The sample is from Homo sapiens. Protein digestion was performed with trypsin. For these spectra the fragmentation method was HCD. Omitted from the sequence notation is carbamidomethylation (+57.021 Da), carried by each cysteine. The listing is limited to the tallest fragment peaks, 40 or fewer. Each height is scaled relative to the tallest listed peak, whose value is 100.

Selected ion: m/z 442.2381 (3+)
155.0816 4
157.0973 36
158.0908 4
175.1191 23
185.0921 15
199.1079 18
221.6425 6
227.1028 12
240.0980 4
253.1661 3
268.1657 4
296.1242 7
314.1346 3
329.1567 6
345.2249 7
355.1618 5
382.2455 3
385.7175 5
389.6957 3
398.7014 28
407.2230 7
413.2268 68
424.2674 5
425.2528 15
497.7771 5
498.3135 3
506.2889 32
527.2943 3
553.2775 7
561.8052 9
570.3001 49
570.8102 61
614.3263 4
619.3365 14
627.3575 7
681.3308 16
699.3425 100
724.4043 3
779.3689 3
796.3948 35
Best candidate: SPEQLRGDPGLR (prob. 99%)
Elemental formula: C55H93N19O19 | Theoretical neutral mass: 1323.6895 Da | Precursor neutral mass: 1323.692 Da
Peak assignments: 157.10 = a2, 158.09 = y1-NH3, 175.12 = y1, 185.09 = b2, 221.64 = y4 2+, 268.17 = internal PGL, 296.12 = b3-H2O, 314.13 = b3, 329.16 = internal RGD, 345.22 = y3, 355.16 = internal PEQ, 385.72 = y7 2+, 413.23 = y11 3+, 424.27 = y4-H2O, 425.25 = y4-NH3, 497.78 = y9-NH3 2+, 506.29 = y9 2+, 527.29 = internal EQLR, 561.81 = y10-H2O 2+, 570.81 = y10 2+, 614.33 = y6, 619.34 = y11 2+